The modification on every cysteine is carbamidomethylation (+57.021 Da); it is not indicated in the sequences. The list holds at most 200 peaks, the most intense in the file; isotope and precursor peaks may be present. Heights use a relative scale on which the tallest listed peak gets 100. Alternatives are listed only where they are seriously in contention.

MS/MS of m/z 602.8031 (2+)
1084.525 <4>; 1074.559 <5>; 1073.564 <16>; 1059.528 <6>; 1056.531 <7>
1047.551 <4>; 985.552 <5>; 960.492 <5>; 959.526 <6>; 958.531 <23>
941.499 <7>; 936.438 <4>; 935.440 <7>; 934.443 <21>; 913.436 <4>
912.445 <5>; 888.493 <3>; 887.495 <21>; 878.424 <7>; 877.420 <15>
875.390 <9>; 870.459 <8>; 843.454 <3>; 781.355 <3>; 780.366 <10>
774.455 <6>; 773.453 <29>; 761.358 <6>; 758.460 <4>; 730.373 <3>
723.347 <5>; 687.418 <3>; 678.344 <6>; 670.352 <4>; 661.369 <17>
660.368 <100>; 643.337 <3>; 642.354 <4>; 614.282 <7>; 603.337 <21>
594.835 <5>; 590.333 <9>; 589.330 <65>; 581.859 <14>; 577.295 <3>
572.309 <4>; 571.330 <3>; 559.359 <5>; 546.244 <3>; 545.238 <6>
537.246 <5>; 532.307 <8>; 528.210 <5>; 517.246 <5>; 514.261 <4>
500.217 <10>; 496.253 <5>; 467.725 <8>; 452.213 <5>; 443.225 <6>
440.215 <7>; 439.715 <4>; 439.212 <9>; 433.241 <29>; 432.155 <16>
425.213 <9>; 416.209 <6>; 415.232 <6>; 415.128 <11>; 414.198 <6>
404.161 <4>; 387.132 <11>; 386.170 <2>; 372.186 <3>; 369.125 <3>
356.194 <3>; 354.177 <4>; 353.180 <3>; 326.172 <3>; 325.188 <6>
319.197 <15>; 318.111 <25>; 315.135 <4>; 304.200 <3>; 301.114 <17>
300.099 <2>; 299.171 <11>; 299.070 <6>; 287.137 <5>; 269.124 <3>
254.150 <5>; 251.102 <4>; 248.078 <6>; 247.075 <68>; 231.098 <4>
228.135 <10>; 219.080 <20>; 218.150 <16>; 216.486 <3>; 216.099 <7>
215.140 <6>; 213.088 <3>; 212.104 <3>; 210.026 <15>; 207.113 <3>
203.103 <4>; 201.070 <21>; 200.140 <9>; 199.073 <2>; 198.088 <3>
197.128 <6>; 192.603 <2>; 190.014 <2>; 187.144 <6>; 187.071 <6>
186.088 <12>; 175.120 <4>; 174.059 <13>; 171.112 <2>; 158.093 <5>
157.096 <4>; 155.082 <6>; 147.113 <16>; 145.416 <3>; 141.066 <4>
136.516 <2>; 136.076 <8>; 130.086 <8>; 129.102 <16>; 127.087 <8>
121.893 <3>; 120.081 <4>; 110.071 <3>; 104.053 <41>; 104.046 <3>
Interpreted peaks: immonium M = 104.05, y1-18 = 129.10, y1-17 = 130.09, y1 = 147.11, int(GV) = 157.10, int(AN-28) = 158.09, int(AN) = 186.09, int(DA) = 187.07, int(NT-18) = 198.09, y2-18 = 200.14, int(NT) = 216.10, y2 = 218.15, a2 = 219.08, int(NL) = 228.14, b2 = 247.08, b2 isotope = 248.08, int(NTA-18) = 269.12, int(NTA) = 287.14, int(ANL) = 299.17, b3-18 = 300.10, int(DAN) = 301.11, b3 = 318.11, y3 = 319.20, int(NLAG) = 356.19, int(GVNT) = 372.19, a4 = 404.16, int(DANL) = 414.20, b4-17 = 415.13, y4-18 = 415.23, b4 = 432.16, y4 = 433.24, a5 = 517.25, b5-17 = 528.21, y5 = 532.31, b5 = 545.24, b5 isotope = 546.24, y6-17 = 572.31, y6 = 589.33, y6 isotope = 590.33, y7-18 = 642.35, y7-17 = 643.34, y7 = 660.37, y7 isotope = 661.37, y8 = 773.45, y8 isotope = 774.46, y9 = 887.50, y9 isotope = 888.49, y10-17 = 941.50, y10 = 958.53, y10 isotope = 959.53, y11-17 = 1056.53, y11 = 1073.56, y11 isotope = 1074.56
Best hit: MDANLAGVNTAK (prob. 99%)
Monoisotopic mass: 1203.5918 Da | Matched intensity: 61% | Backbone bonds with an ion: 11 of 11 | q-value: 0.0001

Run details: Digestion of the proteins employed trypsin. The peptide ions were fragmented by HCD; the mass spectrometer was Q Exactive.